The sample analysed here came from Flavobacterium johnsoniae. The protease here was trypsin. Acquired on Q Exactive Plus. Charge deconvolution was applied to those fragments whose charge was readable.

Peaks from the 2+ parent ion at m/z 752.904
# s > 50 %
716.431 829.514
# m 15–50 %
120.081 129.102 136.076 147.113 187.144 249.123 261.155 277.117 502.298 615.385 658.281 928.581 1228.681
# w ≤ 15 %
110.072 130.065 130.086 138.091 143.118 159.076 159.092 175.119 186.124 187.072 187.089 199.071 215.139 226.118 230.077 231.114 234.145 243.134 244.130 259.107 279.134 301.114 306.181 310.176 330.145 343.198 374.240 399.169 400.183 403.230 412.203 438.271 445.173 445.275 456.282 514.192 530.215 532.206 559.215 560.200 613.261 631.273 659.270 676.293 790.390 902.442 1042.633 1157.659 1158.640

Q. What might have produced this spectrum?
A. EFADNVITIGAINK
Match probability: 99%

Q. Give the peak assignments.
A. 147.113 [y1], 261.155 [y2], 374.240 [y3], 445.275 [y4], 502.298 [y5], 615.385 [y6], 716.431 [y7], 829.514 [y8], 928.581 [y9], 1042.633 [y10], 1157.659 [y11], 1228.681 [y12], 277.117 [b2], 676.293 [b6], 129.102 [y1-H2O], 130.086 [y1-NH3], 244.130 [y2-NH3], 456.282 [y9-NH3++], 259.107 [b2-H2O], 330.145 [b3-H2O], 445.173 [b4-H2O], 559.215 [b5-H2O], 560.200 [b5-NH3], 658.281 [b6-H2O], 659.270 [b6-NH3], 249.123 [a2], 159.076 [internal-AD-CO], 187.072 [internal-AD], 187.144 [internal-IT-CO], 215.139 [internal-IT], 230.077 [internal-DN], 301.114 [internal-ADN], 343.198 [internal-TIGA], 400.183 [internal-ADNV], 120.081 [imm. F]